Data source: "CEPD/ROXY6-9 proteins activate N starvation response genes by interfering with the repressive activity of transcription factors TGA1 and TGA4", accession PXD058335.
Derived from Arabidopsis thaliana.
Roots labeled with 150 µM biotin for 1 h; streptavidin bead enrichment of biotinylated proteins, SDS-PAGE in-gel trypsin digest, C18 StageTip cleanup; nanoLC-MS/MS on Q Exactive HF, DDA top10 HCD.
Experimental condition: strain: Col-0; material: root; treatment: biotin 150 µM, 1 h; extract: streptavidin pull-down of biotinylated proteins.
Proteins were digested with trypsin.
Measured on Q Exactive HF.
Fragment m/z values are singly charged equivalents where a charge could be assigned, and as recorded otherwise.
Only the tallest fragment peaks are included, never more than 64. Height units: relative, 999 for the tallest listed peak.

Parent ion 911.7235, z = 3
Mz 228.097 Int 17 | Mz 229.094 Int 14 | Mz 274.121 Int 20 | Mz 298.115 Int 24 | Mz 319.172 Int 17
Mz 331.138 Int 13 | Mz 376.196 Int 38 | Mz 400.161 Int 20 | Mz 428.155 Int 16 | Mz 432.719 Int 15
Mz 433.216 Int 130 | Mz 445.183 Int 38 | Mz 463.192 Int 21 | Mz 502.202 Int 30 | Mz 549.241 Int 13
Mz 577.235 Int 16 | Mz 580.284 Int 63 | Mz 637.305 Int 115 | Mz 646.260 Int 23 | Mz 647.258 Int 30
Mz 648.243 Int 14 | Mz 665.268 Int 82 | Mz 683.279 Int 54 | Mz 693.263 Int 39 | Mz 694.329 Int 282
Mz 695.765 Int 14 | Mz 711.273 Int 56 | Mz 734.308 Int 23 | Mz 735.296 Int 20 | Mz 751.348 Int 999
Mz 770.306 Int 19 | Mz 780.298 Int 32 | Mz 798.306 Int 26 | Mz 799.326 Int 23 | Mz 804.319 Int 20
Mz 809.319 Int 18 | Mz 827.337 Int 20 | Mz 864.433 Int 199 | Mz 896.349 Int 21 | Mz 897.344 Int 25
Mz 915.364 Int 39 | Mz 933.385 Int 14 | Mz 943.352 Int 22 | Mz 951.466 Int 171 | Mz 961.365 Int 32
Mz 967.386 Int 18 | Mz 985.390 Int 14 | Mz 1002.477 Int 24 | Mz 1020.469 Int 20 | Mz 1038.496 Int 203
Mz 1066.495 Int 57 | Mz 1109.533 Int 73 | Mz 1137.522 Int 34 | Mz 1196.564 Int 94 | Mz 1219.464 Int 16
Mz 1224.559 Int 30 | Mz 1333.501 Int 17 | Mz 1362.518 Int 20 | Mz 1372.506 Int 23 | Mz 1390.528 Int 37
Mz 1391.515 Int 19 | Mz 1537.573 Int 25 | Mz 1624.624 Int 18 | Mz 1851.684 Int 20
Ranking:
* GGGGSFGYS(+27.99)YGGGSGGGFSASSLGGGFGGGSR [highly likely, 85%]
Formula: C116H161N35O43
Mass error: -0.0 ppm
Backbone bonds with an ion: 20 of 31
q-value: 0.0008
Protein: Keratin, type I cytoskeletal 9 (KRT9, P35527)
Position in protein: 64-95
Neutral mass: 2732.149 Da
Order not shown by the fragments: S5-F6, G7-Y8, G11-S14, G30-R32
Peak labels: b4 = 229.094, b5-H2O = 298.115, y3 = 319.172, y4 = 376.196, y10++ = 432.719, y5 = 433.216, b6-H2O = 445.183, b6 = 463.192, b7-H2O = 502.202, y6 = 580.284, y7 = 637.305, b8-H2O = 665.268, b8 = 683.279, y8 = 694.329, y9 = 751.348, a9 = 770.306, b9-H2O = 780.298, b9 = 798.306, y10 = 864.433, b10-H2O = 943.352, y11 = 951.466, b10 = 961.365, y12 = 1038.496, y13 = 1109.533, y14 = 1196.564, b14 = 1219.464, b16 = 1333.501, b17-H2O = 1372.506, b17 = 1390.528, b19 = 1624.624